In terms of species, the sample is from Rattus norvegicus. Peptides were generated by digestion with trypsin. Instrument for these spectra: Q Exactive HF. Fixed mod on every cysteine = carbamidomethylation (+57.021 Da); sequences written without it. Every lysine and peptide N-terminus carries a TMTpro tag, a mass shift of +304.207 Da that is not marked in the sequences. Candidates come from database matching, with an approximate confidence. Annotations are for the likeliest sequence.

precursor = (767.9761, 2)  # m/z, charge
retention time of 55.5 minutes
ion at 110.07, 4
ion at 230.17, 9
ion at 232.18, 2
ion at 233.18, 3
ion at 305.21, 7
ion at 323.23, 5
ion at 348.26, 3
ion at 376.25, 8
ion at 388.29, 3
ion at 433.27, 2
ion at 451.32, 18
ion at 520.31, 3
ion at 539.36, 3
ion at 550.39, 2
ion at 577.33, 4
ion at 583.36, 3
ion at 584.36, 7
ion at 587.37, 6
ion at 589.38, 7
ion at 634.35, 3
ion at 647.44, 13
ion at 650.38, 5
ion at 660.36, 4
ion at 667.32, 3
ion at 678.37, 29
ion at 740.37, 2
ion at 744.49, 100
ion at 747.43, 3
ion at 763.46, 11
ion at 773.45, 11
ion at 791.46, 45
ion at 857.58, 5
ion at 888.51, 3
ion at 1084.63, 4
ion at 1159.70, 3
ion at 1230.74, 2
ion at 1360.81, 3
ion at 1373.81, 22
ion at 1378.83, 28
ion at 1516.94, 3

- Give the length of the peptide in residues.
  10 residues long.

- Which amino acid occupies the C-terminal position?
  That is lysine (K).

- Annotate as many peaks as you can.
  305.21 [whole tag]; 348.26 [a1]; 376.25 [b1]; 433.27 [b2]; 451.32 [y1]; 520.31 [b3]; 550.39 [y2]; 577.33 [b4]; 647.44 [y3]; 650.38 [a5]; 660.36 [b5-H2O]; 678.37 [b5]; 744.49 [y4]; 763.46 [a6]; 773.45 [b6-H2O]; 791.46 [b6]; 857.58 [y5]; 888.51 [b7]; 1084.63 [b9]; 1159.70 [y9]

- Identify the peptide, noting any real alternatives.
  - AGSGTLPPVK, firm, 99%

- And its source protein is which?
  Brefeldin A-inhibited guanine nucleotide-exchange protein 1 (Arfgef1, D4A631), residues 60 to 69 (shared; other genes: 1).

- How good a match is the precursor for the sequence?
  Computed m/z 767.9761, giving 0.0 ppm error.